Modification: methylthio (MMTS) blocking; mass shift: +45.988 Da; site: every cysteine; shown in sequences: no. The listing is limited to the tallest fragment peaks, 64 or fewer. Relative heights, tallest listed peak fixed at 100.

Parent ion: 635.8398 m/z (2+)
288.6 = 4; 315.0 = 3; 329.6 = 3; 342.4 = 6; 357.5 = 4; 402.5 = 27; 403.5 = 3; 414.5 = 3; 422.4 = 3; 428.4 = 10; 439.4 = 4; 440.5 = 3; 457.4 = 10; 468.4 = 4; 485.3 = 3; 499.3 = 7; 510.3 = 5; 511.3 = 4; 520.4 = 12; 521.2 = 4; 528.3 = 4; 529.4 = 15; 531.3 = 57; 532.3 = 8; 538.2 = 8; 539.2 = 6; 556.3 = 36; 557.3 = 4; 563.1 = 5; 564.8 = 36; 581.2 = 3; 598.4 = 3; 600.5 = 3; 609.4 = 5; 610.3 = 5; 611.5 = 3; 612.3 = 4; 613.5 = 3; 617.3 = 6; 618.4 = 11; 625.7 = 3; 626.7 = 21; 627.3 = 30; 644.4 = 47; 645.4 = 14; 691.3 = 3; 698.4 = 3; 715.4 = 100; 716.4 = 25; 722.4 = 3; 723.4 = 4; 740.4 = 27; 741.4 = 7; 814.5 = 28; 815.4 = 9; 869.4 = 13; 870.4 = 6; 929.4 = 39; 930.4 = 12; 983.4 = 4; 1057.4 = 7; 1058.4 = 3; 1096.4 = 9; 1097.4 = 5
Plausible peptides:
1) AAAQDVALENIR (prob. 99%)
Modified residues: none | Elemental formula: C53H91N17O19 | Theoretical neutral mass: 1269.6677 Da | Mass error: -2.1 ppm | Backbone bonds with an ion: 10 of 11 | From protein: Dehydrogenase/reductase SDR family member 4 (BEMITA_LOCUS612, A0A9N9ZWM2) | Order not fixed by the main ion series: none
Fragment ions: 457.4 b5+; 520.4 y9-H2O++; 529.4 y9++; 531.3 y4+; 532.3 y4+ M+1; 538.2 b6-H2O+; 556.3 b6+; 557.3 b6+ M+1; 564.8 y10++; 610.3 b7-NH3+; 626.7 prec-H2O++; 644.4 y5+; 645.4 y5+ M+1; 698.4 y6-NH3+; 715.4 y6+; 716.4 y6+ M+1; 722.4 b8-H2O+; 723.4 b8-NH3+; 740.4 b8+; 741.4 b8+ M+1; 814.5 y7+; 815.4 y7+ M+1; 869.4 b9+; 870.4 b9+ M+1; 929.4 y8+; 930.4 y8+ M+1; 983.4 b10+; 1096.4 b11+; 1097.4 b11+ M+1

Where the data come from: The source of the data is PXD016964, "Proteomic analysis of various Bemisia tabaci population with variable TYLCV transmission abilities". Taxon: Bemisia tabaci. Adults ground in liquid nitrogen, TCA-acetone precipitation, urea solubilisation, DTT reduction, MMTS blocking, trypsin digestion, SPE desalting; nanoLC C18 on LTQ Orbitrap Velos, top-10 DDA, triplicate injections with blanks. The digesting enzyme was trypsin. Mass spectrometer used: LTQ Orbitrap Velos. Expect fragment mass errors of up to 0.5 m/z.